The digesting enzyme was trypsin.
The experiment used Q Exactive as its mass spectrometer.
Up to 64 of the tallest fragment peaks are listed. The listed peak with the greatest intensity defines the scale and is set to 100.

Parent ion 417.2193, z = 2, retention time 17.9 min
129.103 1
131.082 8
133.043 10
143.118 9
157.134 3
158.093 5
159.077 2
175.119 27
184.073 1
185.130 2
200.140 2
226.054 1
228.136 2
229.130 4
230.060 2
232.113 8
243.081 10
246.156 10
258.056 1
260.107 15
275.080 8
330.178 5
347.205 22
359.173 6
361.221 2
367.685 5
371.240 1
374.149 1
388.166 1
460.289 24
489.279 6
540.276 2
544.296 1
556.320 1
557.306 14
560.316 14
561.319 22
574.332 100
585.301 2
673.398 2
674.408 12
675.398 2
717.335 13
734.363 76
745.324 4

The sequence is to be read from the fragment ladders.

The precursor has m/z 417.2193 and charge 2+, which gives a neutral mass of 832.424 Da.

y series, C-terminal residue first, counted from water plus a proton (19.018):
y1 175.119: +156.101 = R
y2 246.156: +71.037 = A
y3 347.205: +101.049 = T
y4 460.289: +113.084 = L/I
y5 574.332: +114.043 = N
y6 734.363: +160.031 = C(+57.02)
Between the last y ion and the whole peptide (MH+): 99.07 = V

b ions, from the N-terminus, starting at a proton (1.007):
b2 260.107: +259.100 = a gap, perhaps C(+57.02) + V, or M + Q
b3 374.149: +114.042 = N

The peptide VC[Carbamidomethyl]NLTAR is the match, with a theoretical mass of 832.423 Da. The masses do not tell L from I, so that choice is not read from the ladders.

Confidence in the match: 99%
Ions assigned:
y1	175.119
y2	246.156
y3	347.205
y4	460.289
y5	574.332
y6	734.363
y6++	367.685
b2	260.107
b3	374.149
y1-NH3	158.093
y2-NH3	229.130
y3-NH3	330.178
y5-H2O	556.320
y5-NH3	557.306
y6-NH3	717.335
y6-NH3++	359.173
a2	232.113
internal NL-CO	200.140
internal NL	228.136
internal C[Carbamidomethyl]N	275.080
internal C[Carbamidomethyl]NL	388.166
immonium C(cam)	133.043
Probably co-isolated: SAIAQSVR/2 at m/z 416.24, with b2 159.077, y3 361.221, y4 489.279, y5 560.316, y6 673.398